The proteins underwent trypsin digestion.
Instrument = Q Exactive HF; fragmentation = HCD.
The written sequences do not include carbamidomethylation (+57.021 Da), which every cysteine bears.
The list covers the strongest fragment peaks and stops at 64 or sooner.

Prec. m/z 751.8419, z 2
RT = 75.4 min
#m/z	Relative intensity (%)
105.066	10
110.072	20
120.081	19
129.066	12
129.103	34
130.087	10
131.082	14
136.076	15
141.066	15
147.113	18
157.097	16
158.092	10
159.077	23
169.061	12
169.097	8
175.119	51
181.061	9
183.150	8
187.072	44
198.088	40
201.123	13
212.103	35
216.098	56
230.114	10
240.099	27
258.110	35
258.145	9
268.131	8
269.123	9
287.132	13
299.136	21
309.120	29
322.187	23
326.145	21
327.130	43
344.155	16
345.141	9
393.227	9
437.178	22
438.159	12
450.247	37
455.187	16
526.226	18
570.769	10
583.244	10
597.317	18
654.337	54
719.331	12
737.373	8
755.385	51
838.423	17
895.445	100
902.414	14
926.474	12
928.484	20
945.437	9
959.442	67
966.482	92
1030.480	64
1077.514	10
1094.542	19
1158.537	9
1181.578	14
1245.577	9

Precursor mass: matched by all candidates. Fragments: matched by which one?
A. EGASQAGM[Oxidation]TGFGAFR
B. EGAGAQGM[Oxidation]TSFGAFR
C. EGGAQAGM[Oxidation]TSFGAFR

Answer A: EGASQAGM[Oxidation]TGFGAFR. Compare the matched b and y ions: 15 for A, 8 for B and 6 for C.

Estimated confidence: 99%
Peak assignments: y1 = 175.119, y2 = 322.187, y3 = 393.227, y4 = 450.247, y5 = 597.317, y6 = 654.337, y7 = 755.385, y8 = 902.414, y9 = 959.442, y10 = 1030.480, y11 = 1158.537, y12 = 1245.577, b2 = 187.072, b3 = 258.110, b4 = 345.141, y1-NH3 = 158.092, y7-H2O = 737.373, y8-CH4SO = 838.423, y9-CH4SO = 895.445, y10-CH4SO = 966.482, y11-CH4SO = 1094.542, y11-H2O++ = 570.769, y12-CH4SO = 1181.578, b2-H2O = 169.061, b3-H2O = 240.099, b4-H2O = 327.130, b5-H2O = 455.187, b6-H2O = 526.226, b7-H2O = 583.244, a2 = 159.077, a3 = 230.114, internal-GA = 129.066, internal-SQ-H2O = 198.088, internal-SQ = 216.098, internal-GASQ = 344.155, imm. F = 120.081